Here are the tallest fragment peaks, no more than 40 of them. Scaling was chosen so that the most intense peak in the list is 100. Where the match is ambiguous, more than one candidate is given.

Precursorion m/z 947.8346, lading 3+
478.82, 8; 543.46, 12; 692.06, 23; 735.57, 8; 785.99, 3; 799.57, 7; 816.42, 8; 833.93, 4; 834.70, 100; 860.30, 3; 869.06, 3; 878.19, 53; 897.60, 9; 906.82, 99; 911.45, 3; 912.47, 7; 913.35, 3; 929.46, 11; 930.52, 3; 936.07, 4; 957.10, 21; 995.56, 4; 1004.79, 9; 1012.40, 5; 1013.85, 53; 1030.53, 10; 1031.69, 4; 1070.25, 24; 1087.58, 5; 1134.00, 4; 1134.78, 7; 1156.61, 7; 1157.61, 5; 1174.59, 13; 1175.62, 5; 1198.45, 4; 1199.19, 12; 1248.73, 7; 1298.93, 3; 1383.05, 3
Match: NMTVEQLLTGSPTSPTVEPEK[+229.1629]PTR (confidence 0.99)
Monoisotopic mass: 2840.4793 Da
Precursor mass error: +1.0 ppm
Explained intensity: 89%
Backbone bonds with an ion: 13 of 23
Precursor neutral mass: 2840.482 Da
Order taken from the database: N1-M2, T3-E5, P15-V17, P19-R24
Labelled peaks:
478.82, 8 y6++; 543.46, 12 y7++; 692.06, 23 y10++; 735.57, 8 y11++; 785.99, 3 y12++; 799.57, 7 unassigned; 816.42, 8 b7; 833.93, 4 unassigned; 834.70, 100 y13++; 860.30, 3 unassigned; 869.06, 3 y14-H2O++; 878.19, 53 y14++; 897.60, 9 y15-H2O++; 906.82, 99 y15++; 911.45, 3 b8-H2O; 912.47, 7 b8-NH3; 913.35, 3 b8-NH3 isotope; 929.46, 11 b8; 930.52, 3 b8 isotope; 936.07, 4 unassigned; 957.10, 21 y16++; 995.56, 4 unassigned; 1004.79, 9 y17-H2O++; 1012.40, 5 unassigned; 1013.85, 53 y17++; 1030.53, 10 b9; 1031.69, 4 b9 isotope; 1070.25, 24 y18++; 1087.58, 5 b10; 1134.00, 4 y19++; 1134.78, 7 unassigned; 1156.61, 7 b11-H2O; 1157.61, 5 unassigned; 1174.59, 13 b11; 1175.62, 5 b11 isotope; 1198.45, 4 unassigned; 1199.19, 12 unassigned; 1248.73, 7 unassigned; 1298.93, 3 y22++; 1383.05, 3 unassigned

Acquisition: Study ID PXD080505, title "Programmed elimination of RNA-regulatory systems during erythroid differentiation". Species in the dataset: Homo sapiens and Mus musculus. Proteins were digested with trypsin. Frag. method: CID. Fragments were measured at unit resolution, so match them within 0.5 m/z.